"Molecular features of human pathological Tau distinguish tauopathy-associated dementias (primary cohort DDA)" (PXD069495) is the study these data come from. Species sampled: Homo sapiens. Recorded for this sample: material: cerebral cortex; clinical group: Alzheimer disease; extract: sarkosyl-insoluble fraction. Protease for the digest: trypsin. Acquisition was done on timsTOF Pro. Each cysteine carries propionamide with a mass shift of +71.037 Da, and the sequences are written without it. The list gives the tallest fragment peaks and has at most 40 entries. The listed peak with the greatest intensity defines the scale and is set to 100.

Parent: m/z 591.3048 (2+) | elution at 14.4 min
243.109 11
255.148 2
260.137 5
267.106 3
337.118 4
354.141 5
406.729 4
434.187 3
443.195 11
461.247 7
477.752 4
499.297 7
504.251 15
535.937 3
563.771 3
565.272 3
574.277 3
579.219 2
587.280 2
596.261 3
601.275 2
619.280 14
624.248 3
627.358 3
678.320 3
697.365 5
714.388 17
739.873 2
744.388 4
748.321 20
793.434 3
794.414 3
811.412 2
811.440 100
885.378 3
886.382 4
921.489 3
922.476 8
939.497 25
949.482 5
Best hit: NQQPSQGLGPR (prob. 99%)
Modifications: none; Intensity explained: 60%; Cleavages seen: 5 of 10; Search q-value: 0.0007; Source protein: Guanine nucleotide-binding protein-like 1 (GNL1, P36915); Precursor neutral mass: 1180.595 Da; Termini: one end was not made by the enzyme; Residues whose order the peaks leave open: N1-Q2, G7-R11
Peak annotations:
- 243.109: b2
- 255.148: y2-NH3
- 354.141: b3-NH3
- 461.247: y9-H2O++
- 499.297: y5
- 627.358: y6
- 697.365: y7-NH3
- 714.388: y7
- 793.434: y8-H2O
- 794.414: y8-NH3
- 811.440: y8
- 921.489: y9-H2O
- 922.476: y9-NH3
- 939.497: y9